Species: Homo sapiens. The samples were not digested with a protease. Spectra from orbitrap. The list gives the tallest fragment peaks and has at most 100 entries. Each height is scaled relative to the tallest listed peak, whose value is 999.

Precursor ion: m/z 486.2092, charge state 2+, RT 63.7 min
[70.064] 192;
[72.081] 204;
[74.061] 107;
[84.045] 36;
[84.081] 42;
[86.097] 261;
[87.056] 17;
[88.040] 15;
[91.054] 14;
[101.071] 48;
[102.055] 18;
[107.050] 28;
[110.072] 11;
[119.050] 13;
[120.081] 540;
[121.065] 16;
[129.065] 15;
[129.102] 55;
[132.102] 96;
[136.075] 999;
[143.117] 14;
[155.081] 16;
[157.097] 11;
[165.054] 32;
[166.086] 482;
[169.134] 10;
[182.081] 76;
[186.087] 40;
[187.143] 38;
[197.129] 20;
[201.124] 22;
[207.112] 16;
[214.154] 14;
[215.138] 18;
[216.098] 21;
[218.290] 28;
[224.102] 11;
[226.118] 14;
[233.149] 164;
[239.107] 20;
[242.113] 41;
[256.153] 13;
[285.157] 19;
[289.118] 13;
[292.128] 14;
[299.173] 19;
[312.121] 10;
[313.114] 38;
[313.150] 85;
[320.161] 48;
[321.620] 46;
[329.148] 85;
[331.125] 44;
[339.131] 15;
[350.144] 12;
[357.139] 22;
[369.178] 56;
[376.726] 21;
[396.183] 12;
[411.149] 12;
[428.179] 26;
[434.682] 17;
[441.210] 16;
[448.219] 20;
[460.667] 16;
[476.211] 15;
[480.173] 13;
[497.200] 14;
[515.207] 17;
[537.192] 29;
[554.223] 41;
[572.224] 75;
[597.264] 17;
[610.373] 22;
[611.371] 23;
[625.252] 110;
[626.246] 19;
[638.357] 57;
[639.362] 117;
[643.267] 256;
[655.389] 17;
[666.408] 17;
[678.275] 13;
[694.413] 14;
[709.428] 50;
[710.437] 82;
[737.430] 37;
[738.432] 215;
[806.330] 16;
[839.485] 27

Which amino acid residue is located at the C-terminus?
F = phenylalanine.

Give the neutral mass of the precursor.
In daltons, 970.404, from (m/z − 1.00728) × 2.

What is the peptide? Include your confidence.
{"QSDPSGAYF": "99%"}

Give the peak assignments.
ion	m/z
y1	166.086
y2	329.148
b2	216.098
b3	331.125
b4	428.179
b5	515.207
b6	572.224
b7	643.267
b8	806.330
b3-H2O	313.114
b4-NH3	411.149
b5-H2O	497.200
b6-H2O	554.223
b7-H2O	625.252
b7-NH3	626.246
a1	101.071
int GA	129.065
int PSG-H2O	224.102
int PSG	242.113
int GAY	292.128
int PSGA	313.150
int DPSG	357.139
int PSGAY	476.211
Imm-P	70.064
Imm-Q-NH3	84.045
Imm-D	88.040
Imm-F	120.081
Imm-Y	136.075

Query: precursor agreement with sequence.
Calculated m/z: 486.2089; error: +0.6 ppm.

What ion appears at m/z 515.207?
That's b5 at m/z 515.207, in other words the first 5 residues (QSDPS), charge 1+.

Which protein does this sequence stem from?
Proteasome subunit alpha type-2 (PSMA2, P25787), residues 148 to 156.

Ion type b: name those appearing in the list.
b2, b3, b4, b5, b6, b7 and b8.